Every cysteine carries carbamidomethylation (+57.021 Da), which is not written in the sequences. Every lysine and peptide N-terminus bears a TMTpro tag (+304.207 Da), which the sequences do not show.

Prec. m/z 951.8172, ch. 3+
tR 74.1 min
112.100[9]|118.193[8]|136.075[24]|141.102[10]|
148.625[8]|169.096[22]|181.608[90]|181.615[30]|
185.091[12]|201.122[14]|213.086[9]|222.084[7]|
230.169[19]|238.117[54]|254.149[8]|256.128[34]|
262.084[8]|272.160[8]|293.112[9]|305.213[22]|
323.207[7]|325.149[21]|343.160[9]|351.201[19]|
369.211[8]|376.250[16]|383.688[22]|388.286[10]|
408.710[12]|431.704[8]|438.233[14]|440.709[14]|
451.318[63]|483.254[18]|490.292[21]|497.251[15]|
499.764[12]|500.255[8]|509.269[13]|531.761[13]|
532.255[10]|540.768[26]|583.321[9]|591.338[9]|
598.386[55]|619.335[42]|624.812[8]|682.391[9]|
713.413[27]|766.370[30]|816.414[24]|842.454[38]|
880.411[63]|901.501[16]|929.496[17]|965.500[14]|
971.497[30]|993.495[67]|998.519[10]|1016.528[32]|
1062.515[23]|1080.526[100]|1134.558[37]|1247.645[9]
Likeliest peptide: ANEM[Oxidation]NISPASLASLYEEDFK
Confidence: 99%
Formula: C113[13C]14H199N25[15N]4O42S; Calculated monoisotopic mass: 2852.4399 Da; Intensity explained: 67%; Backbone bonds with an ion: 14 of 19; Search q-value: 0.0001; Protein: Probable cysteine--tRNA ligase, mitochondrial (CARS2, Q9HA77); Species: Homo sapiens; Neutral mass: 2852.430 Da
Peak identities:
y1 451.318
y2 598.386
y3 713.413
y4 842.454
y5 971.497
y6 1134.558
y7 1247.645
b1 376.250
b2 490.292
b3 619.335
b4 766.370
b5 880.411
b6 993.495
b7 1080.526
b5-CH4SO 816.414
b6-CH4SO 929.496
b7-CH4SO 1016.528
b7-H2O 1062.515
a3 591.338
a6 965.500
internal PA-CO 141.102
internal PA 169.096
internal SP 185.091
internal IS 201.122
internal SPA-H2O 238.117
internal ASL-H2O 254.149
internal SPA 256.128
internal M[Oxidation]N 262.084
internal ASL 272.160
internal YE 293.112
internal SPAS 343.160
internal ISPA 369.211
Imm-Y 136.075
whole tag 305.213

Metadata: The sample originates from Homo sapiens. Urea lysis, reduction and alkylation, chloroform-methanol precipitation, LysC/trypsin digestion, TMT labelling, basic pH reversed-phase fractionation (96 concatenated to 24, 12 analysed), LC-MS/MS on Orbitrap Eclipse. Sample conditions: material: Merkel cell carcinoma cells. The enzyme used for digestion was trypsin. Acquired on Orbitrap Eclipse with HCD.